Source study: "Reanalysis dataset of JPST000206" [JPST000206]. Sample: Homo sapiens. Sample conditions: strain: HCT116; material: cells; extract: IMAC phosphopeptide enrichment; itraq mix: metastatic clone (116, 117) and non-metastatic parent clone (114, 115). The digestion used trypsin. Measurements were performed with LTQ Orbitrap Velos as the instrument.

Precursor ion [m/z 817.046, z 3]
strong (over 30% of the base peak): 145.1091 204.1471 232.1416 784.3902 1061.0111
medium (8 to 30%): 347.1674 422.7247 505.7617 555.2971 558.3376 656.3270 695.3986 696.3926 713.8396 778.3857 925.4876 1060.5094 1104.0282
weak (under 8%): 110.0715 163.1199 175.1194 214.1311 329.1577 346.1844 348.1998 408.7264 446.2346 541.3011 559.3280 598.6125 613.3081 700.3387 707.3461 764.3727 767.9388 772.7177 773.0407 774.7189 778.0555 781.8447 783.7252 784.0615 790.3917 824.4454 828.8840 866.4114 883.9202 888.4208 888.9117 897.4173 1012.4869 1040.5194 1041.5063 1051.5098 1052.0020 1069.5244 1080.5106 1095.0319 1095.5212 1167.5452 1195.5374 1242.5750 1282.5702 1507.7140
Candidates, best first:
- (itraq4)-SPSGSQRPS(ph)VSDDTEHLVNGR	70%
- (itraq4)-S(ph)PSGSQRPSVSDDTEHLVNGR	20%
Fragment annotation under the best match:
- 110.07: imm(H)
- 145.11: tag ion
- 175.12: y1+
- 204.15: a1+
- 214.13: y2-H2O+
- 232.14: b1+
- 329.16: y3-NH3+
- 346.18: y3+
- 348.20: y6++
- 422.72: b7++
- 505.76: b9-H3PO4++
- 555.30: b10-H3PO4++
- 558.34: y5+
- 613.31: int PSGSQR
- 656.33: b12-H3PO4++
- 695.40: y6+
- 696.39: y6+ iso1
- 713.84: b13-H3PO4++
- 784.39: precursor-H3PO4+++
- 824.45: y7+
- 828.88: b15-H3PO4++
- 897.42: b16-H3PO4++
- 925.49: y8+
- 1040.52: y9+
- 1041.51: y9+ iso1
- 1060.51: b19-H3PO4++
- 1061.01: b19-H3PO4++ iso1
- 1242.58: y11+
- 1507.71: y14-H3PO4+